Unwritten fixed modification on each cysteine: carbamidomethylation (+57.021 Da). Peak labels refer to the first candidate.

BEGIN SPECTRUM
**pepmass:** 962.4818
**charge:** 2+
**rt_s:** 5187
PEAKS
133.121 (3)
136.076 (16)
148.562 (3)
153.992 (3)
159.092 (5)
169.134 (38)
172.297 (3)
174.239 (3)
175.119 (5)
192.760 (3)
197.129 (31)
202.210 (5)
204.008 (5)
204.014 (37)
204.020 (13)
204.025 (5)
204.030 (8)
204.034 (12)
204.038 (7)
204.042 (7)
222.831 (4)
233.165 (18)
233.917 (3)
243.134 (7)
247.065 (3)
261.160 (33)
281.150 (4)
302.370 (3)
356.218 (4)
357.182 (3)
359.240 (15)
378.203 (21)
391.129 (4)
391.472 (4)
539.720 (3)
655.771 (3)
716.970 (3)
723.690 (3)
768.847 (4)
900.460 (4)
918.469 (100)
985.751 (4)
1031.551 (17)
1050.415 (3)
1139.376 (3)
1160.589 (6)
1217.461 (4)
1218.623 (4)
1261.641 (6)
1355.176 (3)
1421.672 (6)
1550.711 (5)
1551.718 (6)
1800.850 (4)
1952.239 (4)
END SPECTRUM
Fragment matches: imm Y 136.076, y1 175.119, a2 233.165, int LE 243.134, b2 261.160, int LLE 356.218, y3 359.240, int ECT 391.129, y8-H2O 900.460, y8 918.469, y9 1031.551, y10 1160.589, y11 1261.641, y12 1421.672, y13 1550.711, y13 iso1 1551.718
Interpretation: FLLECTELPPYSDAIR
Est. probability: 99%
Modifications: only the fixed ones | Formula: C87H134N20O27S | Calculated mass: 1922.9448 Da | Intensity explained: 47% | Cleavages seen: 9 of 15 | Measured neutral mass: 1922.949 Da | Specificity: one end was not made by the enzyme | Order taken from the database: F1-L2, P9-D13, A14-I15

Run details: The protease here was trypsin. MS/MS acquired on Q Exactive.